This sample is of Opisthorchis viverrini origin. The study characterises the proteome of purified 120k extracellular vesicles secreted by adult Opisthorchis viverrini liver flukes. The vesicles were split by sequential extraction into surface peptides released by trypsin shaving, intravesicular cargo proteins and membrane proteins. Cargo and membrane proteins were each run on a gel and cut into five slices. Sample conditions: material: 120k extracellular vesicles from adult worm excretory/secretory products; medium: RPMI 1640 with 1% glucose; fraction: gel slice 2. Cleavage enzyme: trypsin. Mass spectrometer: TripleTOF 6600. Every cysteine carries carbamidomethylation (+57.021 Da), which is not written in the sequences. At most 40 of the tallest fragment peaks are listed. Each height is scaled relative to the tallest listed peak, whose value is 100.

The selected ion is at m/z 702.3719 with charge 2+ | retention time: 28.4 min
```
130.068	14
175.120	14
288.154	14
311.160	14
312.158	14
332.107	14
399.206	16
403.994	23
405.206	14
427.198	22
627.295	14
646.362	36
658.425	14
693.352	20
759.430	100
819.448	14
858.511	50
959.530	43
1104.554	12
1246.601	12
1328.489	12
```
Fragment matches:
175.120 → y1
405.206 → y3
646.362 → y5
759.430 → y6
858.511 → y7
332.107 → b3
627.295 → b6-H2O
Proposed sequence: ESDLTVLQLTER
P(correct): 0.99
Monoisotopic mass: 1402.7304 Da
Mass error: -0.8 ppm
Share of listed intensity explained: 50%
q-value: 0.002
Precursor neutral mass: 1402.729 Da
Stretches of unproven order: E1-D3, L4-T5, Q8-L9, T10-E11